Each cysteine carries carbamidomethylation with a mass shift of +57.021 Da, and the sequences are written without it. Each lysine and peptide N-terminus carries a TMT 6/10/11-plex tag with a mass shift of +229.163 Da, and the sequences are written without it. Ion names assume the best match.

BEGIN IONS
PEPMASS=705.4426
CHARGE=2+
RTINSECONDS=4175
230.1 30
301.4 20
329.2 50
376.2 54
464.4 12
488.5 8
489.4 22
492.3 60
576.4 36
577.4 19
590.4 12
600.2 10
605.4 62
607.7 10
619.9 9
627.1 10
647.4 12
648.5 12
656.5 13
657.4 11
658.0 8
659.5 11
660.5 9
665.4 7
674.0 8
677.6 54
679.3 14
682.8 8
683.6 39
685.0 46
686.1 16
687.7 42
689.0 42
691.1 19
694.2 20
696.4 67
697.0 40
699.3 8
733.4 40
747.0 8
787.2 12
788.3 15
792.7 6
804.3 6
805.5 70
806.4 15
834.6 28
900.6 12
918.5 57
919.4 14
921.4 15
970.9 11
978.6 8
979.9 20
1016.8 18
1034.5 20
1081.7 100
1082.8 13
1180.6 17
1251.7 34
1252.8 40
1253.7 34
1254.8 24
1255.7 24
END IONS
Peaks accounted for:
376.2  y_1 +K
489.4  y_2 +L
576.4  y_3 +S
677.6  y_4 +T
805.5  y_5 +Q
918.5  y_6 +L
1081.7  y_7 +Y
329.2  b_1 +V
492.3  b_2 +Y
605.4  b_3 +L
733.4  b_4 +Q
834.6  b_5 +T
921.4  b_6 +S
1034.5  b_7 +L
659.5  y_4-H2O
301.4  a_1
464.4  a_2
696.4  prec-H2O++
806.4  y_5 isotope
919.4  y_6 isotope
1082.8  y_7 isotope
Best candidate: VYLQTSLK [firm, 99%]
Modified residues: only the fixed ones
Elemental formula: C60[13C]8H114N12[15N]2O17
Theoretical neutral mass: 1408.8695 Da
Error: +0.8 ppm
Share of listed intensity explained: 52%
Neutral mass: 1408.871 Da
Peptide ends: one end was not made by the enzyme

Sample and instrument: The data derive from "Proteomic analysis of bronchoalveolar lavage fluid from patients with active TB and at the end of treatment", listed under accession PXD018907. Species: Homo sapiens. Conditions of this sample: material: bronchoalveolar lavage fluid supernatant; mixed groups: active TB pretreatment and end of treatment in one TMT set; extract: albumin and IgG depleted, C18 StageTip fractionated peptides; fraction: fraction 10. The peptides come from proteins digested with trypsin. Measured on Orbitrap Fusion Lumos (CID). Expect fragment mass errors of up to 0.5 m/z.